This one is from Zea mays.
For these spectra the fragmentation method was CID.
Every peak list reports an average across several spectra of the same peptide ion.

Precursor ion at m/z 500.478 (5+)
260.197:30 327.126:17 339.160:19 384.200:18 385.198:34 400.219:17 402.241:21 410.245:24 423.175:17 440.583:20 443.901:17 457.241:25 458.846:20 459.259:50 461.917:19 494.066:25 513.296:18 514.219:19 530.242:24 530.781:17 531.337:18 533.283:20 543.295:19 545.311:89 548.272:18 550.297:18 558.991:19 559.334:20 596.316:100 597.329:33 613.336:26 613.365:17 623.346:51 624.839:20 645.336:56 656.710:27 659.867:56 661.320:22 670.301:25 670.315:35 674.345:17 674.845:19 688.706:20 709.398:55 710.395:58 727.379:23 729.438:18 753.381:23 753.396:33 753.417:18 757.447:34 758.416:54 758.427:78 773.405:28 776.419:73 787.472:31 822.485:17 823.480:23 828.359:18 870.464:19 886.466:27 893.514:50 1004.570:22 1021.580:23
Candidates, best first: {"QTTSNVGHLNKPSIQALIHGLNR": "90%"}
Modified residues: none; Monoisotopic mass: 2497.3514 Da; Matched intensity: 30%; Cleavages seen: 9 of 22; Order not shown by the fragments: Q1-V6, G7-K11, P12-I14, L21-R23
Assigned peaks: 400.219 internal-SIQA | 402.241 y3 | 459.259 y4 | 514.219 b5-H2O | 596.316 y5 | 597.329 b17+++ | 623.346 y17+++ | 659.867 y12++ | 670.315 b7-H2O | 709.398 y6 | 822.485 y7 | 886.466 b17-H2O++ | 893.514 y8 | 1004.570 y9-NH3 | 1021.580 y9